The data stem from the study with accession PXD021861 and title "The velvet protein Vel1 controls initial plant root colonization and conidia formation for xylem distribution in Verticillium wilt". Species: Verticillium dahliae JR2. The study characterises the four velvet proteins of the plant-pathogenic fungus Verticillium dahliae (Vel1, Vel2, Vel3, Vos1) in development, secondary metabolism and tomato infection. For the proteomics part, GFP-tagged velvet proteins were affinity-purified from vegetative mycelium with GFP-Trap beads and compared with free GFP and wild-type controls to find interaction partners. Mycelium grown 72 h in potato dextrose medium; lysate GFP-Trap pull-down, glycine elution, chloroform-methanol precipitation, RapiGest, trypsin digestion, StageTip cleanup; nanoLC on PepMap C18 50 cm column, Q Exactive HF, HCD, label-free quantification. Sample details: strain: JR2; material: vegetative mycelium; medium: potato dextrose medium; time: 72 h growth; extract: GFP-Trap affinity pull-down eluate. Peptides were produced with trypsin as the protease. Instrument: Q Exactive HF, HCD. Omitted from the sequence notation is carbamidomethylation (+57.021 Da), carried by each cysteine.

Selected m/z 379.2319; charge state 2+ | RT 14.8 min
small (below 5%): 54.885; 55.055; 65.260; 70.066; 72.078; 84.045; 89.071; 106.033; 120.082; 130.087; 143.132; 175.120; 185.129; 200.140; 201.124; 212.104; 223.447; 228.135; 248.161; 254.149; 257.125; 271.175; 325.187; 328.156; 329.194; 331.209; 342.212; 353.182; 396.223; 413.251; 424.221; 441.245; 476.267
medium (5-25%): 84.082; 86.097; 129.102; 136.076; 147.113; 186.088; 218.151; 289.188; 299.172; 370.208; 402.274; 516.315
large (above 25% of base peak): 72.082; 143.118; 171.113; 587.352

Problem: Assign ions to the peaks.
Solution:
147.113  y1
218.151  y2
289.188  y3
402.274  y4
516.315  y5
587.352  y6
171.113  b2
129.102  y1-H2O
130.087  y1-NH3
200.140  y2-H2O
201.124  y2-NH3
271.175  y3-H2O
143.118  a2
185.129  int. LA
186.088  int. AN
228.135  int. NL
299.172  int. ANL
370.208  int. ANLA
72.082  V immonium
84.082  K-NH3 immonium
86.097  L/I immonium

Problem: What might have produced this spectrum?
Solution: {"AVANLAAK": "99%"}

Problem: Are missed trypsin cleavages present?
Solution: There are none.

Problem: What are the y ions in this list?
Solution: y1, y2, y3, y4, y5 and y6.

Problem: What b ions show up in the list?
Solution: b2.

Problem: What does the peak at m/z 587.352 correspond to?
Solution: The peak at m/z 587.352 belongs to y6, i.e. the last 6 residues (ANLAAK), charge 1+.